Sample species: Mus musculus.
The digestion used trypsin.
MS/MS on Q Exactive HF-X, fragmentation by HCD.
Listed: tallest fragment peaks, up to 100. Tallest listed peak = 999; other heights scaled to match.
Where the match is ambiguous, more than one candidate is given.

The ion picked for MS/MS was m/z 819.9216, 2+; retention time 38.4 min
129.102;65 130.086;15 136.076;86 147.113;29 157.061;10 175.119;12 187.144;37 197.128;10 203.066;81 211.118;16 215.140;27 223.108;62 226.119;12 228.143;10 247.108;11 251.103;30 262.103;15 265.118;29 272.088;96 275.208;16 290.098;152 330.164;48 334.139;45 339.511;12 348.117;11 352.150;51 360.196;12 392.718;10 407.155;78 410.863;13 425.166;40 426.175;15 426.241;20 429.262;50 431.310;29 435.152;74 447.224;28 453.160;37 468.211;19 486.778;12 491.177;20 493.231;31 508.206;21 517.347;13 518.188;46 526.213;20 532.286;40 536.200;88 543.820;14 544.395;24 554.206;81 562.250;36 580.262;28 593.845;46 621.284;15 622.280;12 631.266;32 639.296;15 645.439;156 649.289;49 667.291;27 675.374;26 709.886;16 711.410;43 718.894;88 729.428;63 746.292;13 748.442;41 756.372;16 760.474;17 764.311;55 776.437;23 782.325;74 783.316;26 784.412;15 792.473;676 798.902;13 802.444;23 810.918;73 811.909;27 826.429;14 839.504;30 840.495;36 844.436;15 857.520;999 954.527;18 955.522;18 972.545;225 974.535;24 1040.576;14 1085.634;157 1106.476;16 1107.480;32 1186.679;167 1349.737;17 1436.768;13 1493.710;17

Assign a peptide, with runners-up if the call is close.
  SDSYTLDPDTLRKK, probability 0.99

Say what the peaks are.
147.113: y1
275.208: y2
431.310: y3
544.395: y4
645.439: y5
760.474: y6
857.520: y7
429.262: y7++
972.545: y8
486.778: y8++
1085.634: y9
1186.679: y10
593.845: y10++
1349.737: y11
675.374: y11++
1436.768: y12
718.894: y12++
203.066: b2
290.098: b3
453.160: b4
554.206: b5
667.291: b6
782.325: b7
129.102: y1-H2O
130.086: y1-NH3
839.504: y7-H2O
840.495: y7-NH3
954.527: y8-H2O
955.522: y8-NH3
709.886: y12-H2O++
272.088: b3-H2O
435.152: b4-H2O
536.200: b5-H2O
649.289: b6-H2O
764.311: b7-H2O
262.103: a3
425.166: a4
526.213: a5
639.296: a6
810.918: parent-H2O++
187.144: int TL-CO
197.128: int TL-H2O
215.140: int TL
223.108: int SY-CO
247.108: int YT-H2O
251.103: int SY
265.118: int YT
330.164: int TLD
334.139: int SYT-H2O
352.150: int SYT
493.231: int YTLD
711.410: int PDTLRK
136.076: Imm-Y